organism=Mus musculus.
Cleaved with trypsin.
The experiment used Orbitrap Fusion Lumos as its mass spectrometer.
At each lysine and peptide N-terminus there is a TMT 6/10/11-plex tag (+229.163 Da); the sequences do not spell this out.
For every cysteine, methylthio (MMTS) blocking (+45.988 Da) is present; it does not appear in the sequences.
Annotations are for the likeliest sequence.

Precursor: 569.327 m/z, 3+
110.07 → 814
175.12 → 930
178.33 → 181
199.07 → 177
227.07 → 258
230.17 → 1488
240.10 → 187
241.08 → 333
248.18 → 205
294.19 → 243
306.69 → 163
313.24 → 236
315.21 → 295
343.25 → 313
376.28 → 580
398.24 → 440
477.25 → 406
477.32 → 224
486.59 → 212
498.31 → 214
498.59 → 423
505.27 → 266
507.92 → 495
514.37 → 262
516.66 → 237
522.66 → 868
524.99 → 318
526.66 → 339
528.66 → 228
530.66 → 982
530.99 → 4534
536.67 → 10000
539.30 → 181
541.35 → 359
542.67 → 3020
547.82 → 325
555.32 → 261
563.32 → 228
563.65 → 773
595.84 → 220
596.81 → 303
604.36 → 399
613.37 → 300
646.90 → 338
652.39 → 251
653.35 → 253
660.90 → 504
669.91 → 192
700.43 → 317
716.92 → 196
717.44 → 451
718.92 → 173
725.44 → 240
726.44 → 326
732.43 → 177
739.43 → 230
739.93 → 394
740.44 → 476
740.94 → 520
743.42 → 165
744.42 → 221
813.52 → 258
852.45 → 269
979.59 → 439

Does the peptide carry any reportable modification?
Yes, the peptide is modified: phosphorylation on S5.

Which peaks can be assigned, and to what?
175.12 [y1], 514.37 [y4], 700.43 [y6], 813.52 [y7], 315.21 [b3^2], 596.81 [b8^2], 653.35 [b9^2], 979.59 [y9-98], 306.69 [b3-17^2], 398.24 [b5-98^2], 547.82 [b8-98^2], 604.36 [b9-98^2], 660.90 [b10-98^2], 717.44 [b11-98^2], 536.67 [precursor-98^3], 563.32 [precursor-18^3], 563.65 [precursor-17^3], 230.17 [cleaved tag]

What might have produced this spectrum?
SRRPS[Phospho]LGELLLR
Match probability: 0.95

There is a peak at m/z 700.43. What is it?
That's y6 at m/z 700.43, in other words the last 6 residues (GELLLR), charge 1+.

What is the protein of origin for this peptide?
FHF complex subunit HOOK-interacting protein 1B (Fhip1b, Q3U2I3), residues 859 to 870.